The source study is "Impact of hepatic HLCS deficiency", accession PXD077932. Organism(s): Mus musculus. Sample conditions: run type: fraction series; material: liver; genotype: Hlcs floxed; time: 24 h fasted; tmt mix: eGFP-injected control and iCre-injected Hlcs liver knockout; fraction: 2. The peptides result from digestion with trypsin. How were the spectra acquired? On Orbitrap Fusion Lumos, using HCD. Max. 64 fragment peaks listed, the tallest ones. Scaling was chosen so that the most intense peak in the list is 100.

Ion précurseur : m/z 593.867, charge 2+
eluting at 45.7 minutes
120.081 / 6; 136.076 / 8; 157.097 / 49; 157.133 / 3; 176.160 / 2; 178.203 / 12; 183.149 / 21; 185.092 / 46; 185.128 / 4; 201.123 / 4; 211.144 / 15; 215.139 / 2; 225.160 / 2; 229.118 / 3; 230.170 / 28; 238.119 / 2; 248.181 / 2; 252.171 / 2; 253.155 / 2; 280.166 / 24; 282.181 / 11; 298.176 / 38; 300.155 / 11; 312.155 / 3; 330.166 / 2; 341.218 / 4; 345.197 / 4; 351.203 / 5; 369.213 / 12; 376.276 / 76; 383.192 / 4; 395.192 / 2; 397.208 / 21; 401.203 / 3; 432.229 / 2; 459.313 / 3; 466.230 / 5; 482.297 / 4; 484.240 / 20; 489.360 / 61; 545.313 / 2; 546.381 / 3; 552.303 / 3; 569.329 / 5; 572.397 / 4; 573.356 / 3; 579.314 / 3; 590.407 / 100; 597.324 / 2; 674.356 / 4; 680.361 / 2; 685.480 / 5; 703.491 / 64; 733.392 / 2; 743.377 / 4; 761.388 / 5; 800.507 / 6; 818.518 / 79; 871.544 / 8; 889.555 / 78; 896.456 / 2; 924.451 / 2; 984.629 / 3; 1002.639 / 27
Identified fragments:
376.276	y1 +K(tmt)
489.360	y2 +L
590.407	y3 +T
703.491	y4 +L
818.518	y5 +D
889.555	y6 +A
1002.639	y7 +L
185.092	b2 +SP
298.176	b3 +L
369.213	b4 +A
484.240	b5 +D
597.324	b6 +L
572.397	y3-H2O
685.480	y4-H2O
800.507	y5-H2O
871.544	y6-H2O
984.629	y7-H2O
280.166	b3-H2O
351.203	b4-H2O
466.230	b5-H2O
579.314	b6-H2O
680.361	b7-H2O
157.097	a2
341.218	a4
569.329	a6
157.133	internal-LA-CO
183.149	internal-PL-CO
185.128	internal-LA
201.123	internal-DL-CO
211.144	internal-PL
215.139	internal-LT
229.118	internal-DL
282.181	internal-PLA
300.155	internal-LAD
312.155	internal-DLT-H2O
330.166	internal-DLT
397.208	internal-PLAD
401.203	internal-ADLT
230.170	cleaved tag
Suggested sequence: SPLADLTLK(tmt)
Est. probability: 0.99
Share of listed intensity explained: 91%
Backbone bonds with an ion: 7 of 8
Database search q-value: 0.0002
Protein match: FGGY carbohydrate kinase domain-containing protein (Fggy, A2AJL3)
Location: 398-406
Species: Mus musculus
Measured neutral mass: 1185.719 Da